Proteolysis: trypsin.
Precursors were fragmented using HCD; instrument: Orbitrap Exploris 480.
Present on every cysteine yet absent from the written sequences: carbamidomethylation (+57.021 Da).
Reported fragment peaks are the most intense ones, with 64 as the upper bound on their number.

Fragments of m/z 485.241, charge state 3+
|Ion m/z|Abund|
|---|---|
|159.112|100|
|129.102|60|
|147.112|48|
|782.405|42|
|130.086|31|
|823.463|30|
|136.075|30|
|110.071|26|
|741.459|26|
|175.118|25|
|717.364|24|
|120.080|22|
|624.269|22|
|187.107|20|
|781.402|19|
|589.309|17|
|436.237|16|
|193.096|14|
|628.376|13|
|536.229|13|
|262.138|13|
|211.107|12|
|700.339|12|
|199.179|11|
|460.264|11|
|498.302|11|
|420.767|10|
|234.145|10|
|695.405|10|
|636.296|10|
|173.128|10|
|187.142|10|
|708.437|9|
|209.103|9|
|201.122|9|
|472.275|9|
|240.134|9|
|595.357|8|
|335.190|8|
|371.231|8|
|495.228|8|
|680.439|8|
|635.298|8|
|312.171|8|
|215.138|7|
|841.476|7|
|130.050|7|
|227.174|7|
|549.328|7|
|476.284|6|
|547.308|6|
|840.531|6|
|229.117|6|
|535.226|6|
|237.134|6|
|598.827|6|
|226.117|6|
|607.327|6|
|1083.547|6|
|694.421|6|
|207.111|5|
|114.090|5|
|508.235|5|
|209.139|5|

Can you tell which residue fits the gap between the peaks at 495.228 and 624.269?
The residue mass of glutamate (E) is 129.043, which matches the gap of 129.041.

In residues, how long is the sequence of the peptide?
Residues: 12.

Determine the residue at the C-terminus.
It is arginine (R).

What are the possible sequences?
AHSAQELQEWVR
Est. probability: 0.99
Close rivals: none

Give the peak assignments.
110.071 imm. H
175.118 y1+
209.103 b2+
460.264 y3+
495.228 b5+
589.309 y4+
624.269 b6+
700.339 y5-NH3+
717.364 y5+

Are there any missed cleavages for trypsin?
None were missed.

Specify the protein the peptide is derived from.
3'-5' exoribonuclease HELZ2 (HELZ2, Q9BYK8), residues 353 to 364.